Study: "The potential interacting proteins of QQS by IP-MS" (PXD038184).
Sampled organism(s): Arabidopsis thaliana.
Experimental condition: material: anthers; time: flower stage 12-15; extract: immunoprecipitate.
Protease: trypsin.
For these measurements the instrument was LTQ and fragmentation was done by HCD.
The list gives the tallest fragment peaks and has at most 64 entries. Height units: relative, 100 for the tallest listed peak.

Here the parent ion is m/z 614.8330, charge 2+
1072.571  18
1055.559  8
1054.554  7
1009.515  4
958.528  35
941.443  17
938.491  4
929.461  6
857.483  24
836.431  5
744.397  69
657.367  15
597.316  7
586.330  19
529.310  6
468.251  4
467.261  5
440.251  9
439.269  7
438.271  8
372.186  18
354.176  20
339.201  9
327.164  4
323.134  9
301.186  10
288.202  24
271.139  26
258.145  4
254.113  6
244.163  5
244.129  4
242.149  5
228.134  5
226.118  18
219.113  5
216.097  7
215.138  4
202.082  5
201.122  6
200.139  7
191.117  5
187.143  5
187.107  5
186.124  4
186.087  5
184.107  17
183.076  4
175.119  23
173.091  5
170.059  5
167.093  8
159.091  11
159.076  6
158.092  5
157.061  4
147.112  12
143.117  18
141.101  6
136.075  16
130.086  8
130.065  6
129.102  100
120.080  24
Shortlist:
1. [Carbamidomethyl]-VNTISAGPLGSR, 0.80
Measured neutral mass: 1227.651 Da
Fragment assignments:
129.102 a1
744.397 y8
958.528 y10
271.139 b2
857.483 y9
175.119 y1
354.176 b3-H2O
586.330 y6
372.186 b3
1072.571 y11
226.118 int AGP
657.367 y7
339.201 int AGPL
1055.559 y11-NH3
1054.554 b11
216.097 int NT
159.076 int SA
529.310 y5
254.113 b2-NH3
201.122 int IS
187.143 int TI-CO
467.261 b4-H2O
158.092 y1-NH3
258.145 int LGS
215.138 int TI